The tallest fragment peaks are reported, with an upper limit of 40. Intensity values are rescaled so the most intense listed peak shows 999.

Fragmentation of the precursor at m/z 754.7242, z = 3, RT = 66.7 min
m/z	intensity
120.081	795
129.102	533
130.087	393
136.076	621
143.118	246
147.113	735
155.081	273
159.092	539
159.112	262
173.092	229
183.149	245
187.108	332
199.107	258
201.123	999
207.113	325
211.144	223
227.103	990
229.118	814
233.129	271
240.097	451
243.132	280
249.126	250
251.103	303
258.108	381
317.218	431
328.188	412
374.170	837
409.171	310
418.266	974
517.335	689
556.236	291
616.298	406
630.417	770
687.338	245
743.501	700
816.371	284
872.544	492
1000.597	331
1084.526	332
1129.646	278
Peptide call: EAPEFIEMSVEQEILVTGIK
Chance of being right: 99%
Chemical formula: C101H164N22O34S; Calculated monoisotopic mass: 2261.1501 Da; Precursor error: +0.3 ppm; Matched intensity: 78%; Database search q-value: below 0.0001; Observed mass: 2261.151 Da; Specificity: one end was not made by the enzyme; Residues whose order the peaks leave open: E1-I6, M8-V10, G18-I19
Ions assigned:
mz,ion
120.081,imm F
129.102,y(1)-H2O
130.087,y(1)-NH3
147.113,y(1)
159.112,y(3)++
173.092,a(2)
187.108,int(SV)
199.107,int(PE-CO)
201.123,y(4)-NH3++
227.103,int(PE)
229.118,int(VE)
240.097,int(EQ-H2O)
243.132,int(IE)
258.108,int(EQ)
317.218,y(3)
374.170,int(PEF)
409.171,b(4)-H2O
418.266,y(4)
517.335,y(5)
556.236,b(5)-H2O
616.298,int(PEFIE)
630.417,y(6)
687.338,b(6)
743.501,y(7)
816.371,b(7)
872.544,y(8)
1000.597,y(9)
1129.646,y(10)

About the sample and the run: organism=Mus musculus. Conditions of this sample: material: kidney mitochondrial membranes; genotype: wild type; health: healthy; time: age 4-5 weeks. The proteins underwent trypsin digestion. Acquired on Q Exactive HF with HCD.